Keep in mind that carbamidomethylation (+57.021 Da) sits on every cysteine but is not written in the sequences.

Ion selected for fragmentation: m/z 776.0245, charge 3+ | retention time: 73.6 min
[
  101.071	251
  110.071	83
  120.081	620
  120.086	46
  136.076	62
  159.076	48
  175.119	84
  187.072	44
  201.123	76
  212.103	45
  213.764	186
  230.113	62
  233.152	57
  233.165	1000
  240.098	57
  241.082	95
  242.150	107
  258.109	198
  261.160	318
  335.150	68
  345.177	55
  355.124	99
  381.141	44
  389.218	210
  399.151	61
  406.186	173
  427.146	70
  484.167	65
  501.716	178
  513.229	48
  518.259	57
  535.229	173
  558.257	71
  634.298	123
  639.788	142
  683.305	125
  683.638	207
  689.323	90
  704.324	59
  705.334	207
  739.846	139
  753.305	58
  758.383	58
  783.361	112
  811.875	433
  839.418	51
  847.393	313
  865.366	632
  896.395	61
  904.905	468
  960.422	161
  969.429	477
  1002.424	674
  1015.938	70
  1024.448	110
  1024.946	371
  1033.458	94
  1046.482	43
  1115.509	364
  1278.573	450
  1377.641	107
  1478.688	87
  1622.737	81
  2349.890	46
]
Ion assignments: 101.071 -> Imm-Q; 110.071 -> Imm-H; 120.081 -> Imm-F; 136.076 -> Imm-Y; 159.076 -> internal N(deam)A-CO; 175.119 -> y1; 187.072 -> internal N(deam)A; 201.123 -> internal TV; 230.113 -> internal QE-CO; 233.165 -> a2; 240.098 -> internal QE-H2O; 242.150 -> internal LQ; 258.109 -> internal QE; 261.160 -> b2; 335.150 -> y2; 345.177 -> internal GSTV; 389.218 -> b3; 406.186 -> y3; 501.716 -> y8++; 518.259 -> b4; 535.229 -> y4; 558.257 -> y9++; 634.298 -> y5; 639.788 -> y10++; 689.323 -> y11++; 704.324 -> b6; 705.334 -> y6; 739.846 -> y12++; 783.361 -> y13++; 811.875 -> y14++; 847.393 -> y15++; 865.366 -> y7; 896.395 -> y16-NH3++; 904.905 -> y16++; 960.422 -> y17-H2O++; 969.429 -> y17++; 1002.424 -> y8; 1024.448 -> y18-H2O++; 1024.946 -> y18-NH3++; 1033.458 -> y18++; 1115.509 -> y9; 1278.573 -> y10; 1377.641 -> y11; 1478.688 -> y12; 1622.737 -> y14
Match: FLQEN(deam)AGSTVYLHCAVEACR
Chance of being right: 99%
Modifications: deamidation on N5
Calculated monoisotopic mass: 2325.0518 Da
Share of listed intensity explained: 87%
Bond coverage: 18 of 19
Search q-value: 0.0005
Organism: Stylophora pistillata
Observed mass: 2325.052 Da

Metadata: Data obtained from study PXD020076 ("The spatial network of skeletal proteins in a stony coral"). Sampled organism(s): Stylophora pistillata. Recorded for this sample: material: skeleton (cleaned skeletal powder); treatment: BS3 cross-linking; extract: EDTA-soluble skeletal organic matrix. Proteolysis was carried out with trypsin. MS/MS acquired on Q Exactive HF.